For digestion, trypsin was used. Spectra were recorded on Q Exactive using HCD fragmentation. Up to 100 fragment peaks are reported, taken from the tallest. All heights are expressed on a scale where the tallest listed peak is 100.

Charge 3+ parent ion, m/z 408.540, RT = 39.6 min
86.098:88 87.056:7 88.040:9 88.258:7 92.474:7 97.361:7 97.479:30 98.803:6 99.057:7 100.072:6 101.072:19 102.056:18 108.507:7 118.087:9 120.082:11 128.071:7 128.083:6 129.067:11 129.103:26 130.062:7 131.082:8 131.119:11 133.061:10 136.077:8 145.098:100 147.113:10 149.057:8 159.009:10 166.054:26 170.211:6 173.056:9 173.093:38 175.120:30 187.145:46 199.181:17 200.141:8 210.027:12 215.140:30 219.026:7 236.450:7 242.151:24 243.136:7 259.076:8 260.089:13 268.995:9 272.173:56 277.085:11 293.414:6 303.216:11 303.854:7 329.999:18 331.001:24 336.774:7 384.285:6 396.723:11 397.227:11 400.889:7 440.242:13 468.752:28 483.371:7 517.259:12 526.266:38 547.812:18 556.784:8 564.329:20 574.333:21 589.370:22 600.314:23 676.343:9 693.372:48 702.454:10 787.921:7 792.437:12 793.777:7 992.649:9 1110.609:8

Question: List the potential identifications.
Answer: TADGSVENFKR
Probability correct: 99%

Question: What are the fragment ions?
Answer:
N immonium: 87.056
D immonium: 88.040
E immonium: 102.056
F immonium: 120.082
a2: 145.098
b2: 173.093
y1: 175.120
DGS internal: 260.089
y2: 303.216
y6++: 396.723
y6++ iso1: 397.227
y7++: 440.242
y8++: 468.752
y9-H2O++: 517.259
y9++: 526.266
y4: 564.329
y5-NH3: 676.343
y5: 693.372
y6: 792.437